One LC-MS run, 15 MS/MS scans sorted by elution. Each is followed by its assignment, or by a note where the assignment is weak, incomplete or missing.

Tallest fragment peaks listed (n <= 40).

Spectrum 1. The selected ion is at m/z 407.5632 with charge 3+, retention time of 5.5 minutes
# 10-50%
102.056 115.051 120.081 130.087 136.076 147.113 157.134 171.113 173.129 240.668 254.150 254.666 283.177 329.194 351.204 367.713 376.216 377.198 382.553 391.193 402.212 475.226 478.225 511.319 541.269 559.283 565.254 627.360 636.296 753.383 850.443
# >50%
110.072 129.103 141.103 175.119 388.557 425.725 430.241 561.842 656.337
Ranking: {"KK[GG]PPPETGPR": "80%", "K[GG]KPPPETGPR": "20%"}
The doubt is over which residue is modified.
Matched peaks, taking the likeliest candidate:
175.12  y1
329.19  y3
430.24  y4
559.28  y5
656.34  y6
753.38  y7
377.20  y7++
850.44  y8
425.73  y8++
283.18  b4++
541.27  y5-H2O
102.06  immonium E

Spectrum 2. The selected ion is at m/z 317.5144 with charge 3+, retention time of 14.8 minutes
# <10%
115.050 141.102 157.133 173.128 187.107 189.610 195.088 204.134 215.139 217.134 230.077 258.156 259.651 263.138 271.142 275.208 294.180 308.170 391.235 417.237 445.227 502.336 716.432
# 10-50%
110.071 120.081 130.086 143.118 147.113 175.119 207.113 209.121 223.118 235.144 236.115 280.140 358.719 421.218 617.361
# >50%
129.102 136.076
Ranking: {"AYVDNLKK": "99%"}
Matched peaks:
147.11  y1
275.21  y2
502.34  y4
617.36  y5
716.43  y6
358.72  y6++
129.10  y1-H2O
130.09  y1-NH3
207.11  a2
136.08  immonium Y

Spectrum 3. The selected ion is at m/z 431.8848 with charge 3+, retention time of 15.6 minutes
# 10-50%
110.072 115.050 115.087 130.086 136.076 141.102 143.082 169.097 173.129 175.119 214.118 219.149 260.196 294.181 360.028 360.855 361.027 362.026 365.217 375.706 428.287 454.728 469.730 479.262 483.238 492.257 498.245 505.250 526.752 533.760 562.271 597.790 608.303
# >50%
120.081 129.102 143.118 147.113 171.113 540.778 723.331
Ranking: {"VAASK[GG]DENAFK": "99%"}
Matched peaks:
147.11  y1
294.18  y2
365.22  y3
479.26  y4
608.30  y5
723.33  y6
483.24  y7++
526.75  y8++
562.27  y9++
597.79  y10++
171.11  b2
129.10  y1-H2O
130.09  y1-NH3
143.12  a2
115.09  AA-CO internal
143.08  AA internal
120.08  immonium F

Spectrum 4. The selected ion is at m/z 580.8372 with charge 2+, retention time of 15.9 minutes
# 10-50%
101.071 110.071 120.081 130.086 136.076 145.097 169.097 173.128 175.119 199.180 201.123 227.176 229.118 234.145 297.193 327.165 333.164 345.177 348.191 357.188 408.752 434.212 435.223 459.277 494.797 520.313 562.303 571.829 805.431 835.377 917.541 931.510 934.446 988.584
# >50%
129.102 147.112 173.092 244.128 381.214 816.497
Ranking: {"TAATPAKPLYK": "99%"}
Matched peaks:
147.11  y1
520.31  y4
816.50  y7
408.75  y7++
917.54  y8
459.28  y8++
988.58  y9
494.80  y9++
173.09  b2
244.13  b3
345.18  b4
129.10  y1-H2O
130.09  y1-NH3
327.17  b4-H2O
145.10  a2
571.83  p-H2O++
169.10  PA internal
297.19  PAK internal
136.08  immonium Y

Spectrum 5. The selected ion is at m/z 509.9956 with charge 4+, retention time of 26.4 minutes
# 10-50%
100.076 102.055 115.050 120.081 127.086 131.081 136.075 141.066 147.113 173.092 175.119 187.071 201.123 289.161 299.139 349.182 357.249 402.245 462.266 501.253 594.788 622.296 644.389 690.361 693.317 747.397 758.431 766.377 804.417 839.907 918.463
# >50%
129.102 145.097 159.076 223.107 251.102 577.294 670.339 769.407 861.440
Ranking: {"ATGEFTKDENDANK[GG]LNR": "85%", "ATGEFTK[GG]DENDANKLNR": "10%"}
The doubt is over which residue is modified.
Matched peaks, taking the likeliest candidate:
175.12  y1
289.16  y2
402.25  y3
644.39  y4
758.43  y5
766.38  y12++
839.91  y13++
622.30  y15+++
173.09  b2
145.10  a2
102.06  immonium E
120.08  immonium F

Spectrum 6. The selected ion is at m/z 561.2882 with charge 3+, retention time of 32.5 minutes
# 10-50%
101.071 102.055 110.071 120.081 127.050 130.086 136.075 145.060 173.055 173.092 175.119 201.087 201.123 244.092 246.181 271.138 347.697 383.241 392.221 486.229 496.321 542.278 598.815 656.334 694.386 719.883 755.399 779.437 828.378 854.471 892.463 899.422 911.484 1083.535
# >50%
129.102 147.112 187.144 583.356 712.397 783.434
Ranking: {"GDAK[GG]LGDGAAESLHVK": "99%"}
Matched peaks:
147.11  y1
246.18  y2
383.24  y3
496.32  y4
583.36  y5
712.40  y6
783.43  y7
392.22  y7++
854.47  y8
911.48  y9
1083.54  y11
542.28  y11++
598.82  y12++
719.88  y13++
755.40  y14++
173.06  b2
244.09  b3
486.23  b4
656.33  b6
828.38  b8
899.42  b9
129.10  y1-H2O
130.09  y1-NH3
694.39  y6-H2O
347.70  y6-H2O++
145.06  a2
173.09  AE-CO internal
201.09  AE internal
201.12  SL internal
102.06  immonium E
110.07  immonium H

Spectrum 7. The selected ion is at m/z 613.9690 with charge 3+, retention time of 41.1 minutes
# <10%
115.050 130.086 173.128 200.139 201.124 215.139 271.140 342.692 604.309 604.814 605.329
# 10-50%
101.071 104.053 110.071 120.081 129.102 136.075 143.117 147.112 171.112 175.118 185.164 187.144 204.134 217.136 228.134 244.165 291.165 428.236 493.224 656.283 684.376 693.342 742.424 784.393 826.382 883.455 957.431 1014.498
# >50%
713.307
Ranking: {"INGK[GG]QEVMIGYSDSGK": "99%"}
Matched peaks:
147.11  y1
204.13  y2
291.17  y3
493.22  y5
656.28  y6
713.31  y7
957.43  y9
228.13  b2
784.39  b6
883.46  b7
1014.50  b8
129.10  y1-H2O
130.09  y1-NH3
200.14  a2
143.12  IG-CO internal
171.11  IG internal
101.07  immonium Q
104.05  immonium M
136.08  immonium Y

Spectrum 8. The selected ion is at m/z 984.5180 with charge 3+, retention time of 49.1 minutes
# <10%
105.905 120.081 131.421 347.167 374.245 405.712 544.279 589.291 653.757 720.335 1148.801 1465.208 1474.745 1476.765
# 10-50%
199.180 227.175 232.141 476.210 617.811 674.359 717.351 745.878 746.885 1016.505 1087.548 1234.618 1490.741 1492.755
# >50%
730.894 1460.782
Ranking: {"IQDKEGVPPDQQRLIFAGK[GG]QLEDGR": "90%"}
Matched peaks:
232.14  y2
347.17  y3
476.21  y4
589.29  y5
717.35  y6
1016.51  y8
1087.55  y9
544.28  y9++
1234.62  y10
617.81  y10++
674.36  y11++
1460.78  y12
730.89  y12++
1474.75  b13-NH3
199.18  LI-CO internal
227.18  LI internal
374.25  LIF internal
120.08  immonium F

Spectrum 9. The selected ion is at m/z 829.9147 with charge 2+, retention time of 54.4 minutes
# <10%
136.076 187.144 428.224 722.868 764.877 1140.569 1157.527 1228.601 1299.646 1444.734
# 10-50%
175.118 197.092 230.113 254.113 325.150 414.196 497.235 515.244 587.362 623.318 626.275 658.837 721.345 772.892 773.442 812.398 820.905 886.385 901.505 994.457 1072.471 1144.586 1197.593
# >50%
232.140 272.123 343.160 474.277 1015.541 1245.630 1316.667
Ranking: {"[Acetyl]-ATGAATENQWLK[GG]GR": "99%"}
Matched peaks:
175.12  y1
232.14  y2
474.28  y3
587.36  y4
773.44  y5
901.51  y6
1015.54  y7
1144.59  y8
1245.63  y9
623.32  y9++
1316.67  y10
658.84  y10++
1444.73  y12
722.87  y12++
272.12  b3
343.16  b4
414.20  b5
515.24  b6
886.39  b9
1072.47  b10
1228.60  y9-NH3
1299.65  y10-NH3
764.88  y13-NH3++
197.09  b2-H2O
254.11  b3-H2O
325.15  b4-H2O
497.24  b6-H2O
626.28  b7-H2O
820.91  p-H2O++
230.11  TGA internal

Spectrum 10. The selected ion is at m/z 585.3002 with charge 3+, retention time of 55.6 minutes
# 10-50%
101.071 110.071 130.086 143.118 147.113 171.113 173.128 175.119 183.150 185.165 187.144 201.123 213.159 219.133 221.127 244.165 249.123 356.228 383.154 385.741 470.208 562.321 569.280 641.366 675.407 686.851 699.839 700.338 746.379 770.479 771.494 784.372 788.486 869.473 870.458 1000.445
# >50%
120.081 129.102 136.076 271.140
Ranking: {"LK[GG]GLDIDTAGHHYTV": "99%"}
Matched peaks:
219.13  y2
784.37  y7
1000.45  y9
699.84  y13++
356.23  b2
641.37  b5
869.47  b7
686.85  b12++
201.12  y2-H2O
110.07  immonium H
136.08  immonium Y
700.34  y13++ isotope

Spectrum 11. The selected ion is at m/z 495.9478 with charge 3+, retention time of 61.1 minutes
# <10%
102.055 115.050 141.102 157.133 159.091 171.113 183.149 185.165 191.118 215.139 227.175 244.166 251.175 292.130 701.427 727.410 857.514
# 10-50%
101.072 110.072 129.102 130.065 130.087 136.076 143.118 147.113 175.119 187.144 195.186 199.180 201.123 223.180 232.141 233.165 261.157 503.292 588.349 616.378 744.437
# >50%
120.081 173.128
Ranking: {"SIEEGLLQLK[GG]NK": "99%"}
Matched peaks:
147.11  y1
261.16  y2
503.29  y3
616.38  y4
744.44  y5
857.51  y6
201.12  b2
129.10  y1-H2O
130.09  y1-NH3
727.41  y5-NH3
173.13  a2
101.07  immonium Q
102.06  immonium E

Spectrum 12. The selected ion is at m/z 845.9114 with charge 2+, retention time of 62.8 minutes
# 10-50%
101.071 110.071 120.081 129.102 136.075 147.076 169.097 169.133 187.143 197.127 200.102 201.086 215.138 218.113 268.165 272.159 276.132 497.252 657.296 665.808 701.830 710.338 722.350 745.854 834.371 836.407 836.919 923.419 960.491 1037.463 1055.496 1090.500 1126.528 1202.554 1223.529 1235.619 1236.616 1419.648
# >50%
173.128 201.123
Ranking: {"TVAPVWNSNK[GG]DFQA": "99%"}
Matched peaks:
218.11  y2
722.35  y5
923.42  y7
1037.46  y8
1223.53  y9
1419.65  y11
710.34  y11++
745.85  y12++
201.12  b2
272.16  b3
200.10  y2-H2O
201.09  y2-NH3
701.83  y11-NH3++
173.13  a2
169.10  AP internal
169.13  PV-CO internal
197.13  PV internal
268.17  VAP internal
276.13  FQ internal
497.25  PVWN internal
101.07  immonium Q
120.08  immonium F

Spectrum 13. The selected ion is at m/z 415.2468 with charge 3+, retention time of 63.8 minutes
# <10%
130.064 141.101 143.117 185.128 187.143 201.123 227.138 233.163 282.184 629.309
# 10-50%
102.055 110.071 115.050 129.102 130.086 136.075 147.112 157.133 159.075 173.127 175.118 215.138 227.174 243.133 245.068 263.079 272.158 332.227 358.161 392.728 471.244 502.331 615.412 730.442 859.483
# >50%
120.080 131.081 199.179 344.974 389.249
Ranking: {"SALLEDLIK[GG]K": "99%"}
Matched peaks:
147.11  y1
389.25  y2
502.33  y3
615.41  y4
730.44  y5
859.48  y6
159.08  b2
272.16  b3
629.31  b6
129.10  y1-H2O
130.09  y1-NH3
131.08  a2
358.16  LED internal
471.24  LLED internal
102.06  immonium E

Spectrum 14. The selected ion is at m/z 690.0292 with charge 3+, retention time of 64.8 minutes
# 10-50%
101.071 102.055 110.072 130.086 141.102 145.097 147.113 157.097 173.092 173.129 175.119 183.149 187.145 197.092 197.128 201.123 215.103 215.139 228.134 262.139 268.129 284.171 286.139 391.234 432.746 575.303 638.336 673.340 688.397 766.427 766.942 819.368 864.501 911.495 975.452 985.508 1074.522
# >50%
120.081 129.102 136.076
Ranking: {"VGPENHVYELK[GG]LELADK": "90%"}
Matched peaks:
147.11  y1
262.14  y2
575.30  y5
157.10  b2
130.09  y1-NH3
129.10  a2
102.06  immonium E
110.07  immonium H
136.08  immonium Y

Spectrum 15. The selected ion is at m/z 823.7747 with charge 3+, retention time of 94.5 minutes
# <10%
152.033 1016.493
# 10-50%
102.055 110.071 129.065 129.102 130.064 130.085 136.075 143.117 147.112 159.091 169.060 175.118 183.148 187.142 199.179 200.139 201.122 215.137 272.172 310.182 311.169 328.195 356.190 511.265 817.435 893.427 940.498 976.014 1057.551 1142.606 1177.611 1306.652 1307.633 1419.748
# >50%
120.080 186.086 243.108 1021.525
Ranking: {"GQGIYAFVTLLEGVPYSEELRK": "99%"}
Matched peaks:
147.11  y1
1021.53  y8
511.27  y8++
1177.61  y10
1306.65  y11
1419.75  y12
817.44  y14++
940.50  y16++
976.01  y17++
1057.55  y18++
1142.61  y20++
186.09  b2
243.11  b3
356.19  b4
129.10  y1-H2O
130.09  y1-NH3
200.14  y3-NH3++
169.06  b2-NH3
328.20  a4
187.14  TL-CO internal
201.12  VT internal
215.14  TL internal
102.06  immonium E
120.08  immonium F
136.08  immonium Y

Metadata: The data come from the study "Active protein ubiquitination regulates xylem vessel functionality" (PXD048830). Organism(s): Arabidopsis thaliana. Conditions of this sample: material: seedling; treatment: dexamethasone (DEX); dose: 10 uM; time: 6 h; medium: Murashige and Skoog medium; extract: ubiquitin remnant (K-ε-GG) peptide immunoprecipitation. The sample was digested using trypsin. Data were collected with HCD fragmentation on Q Exactive Plus.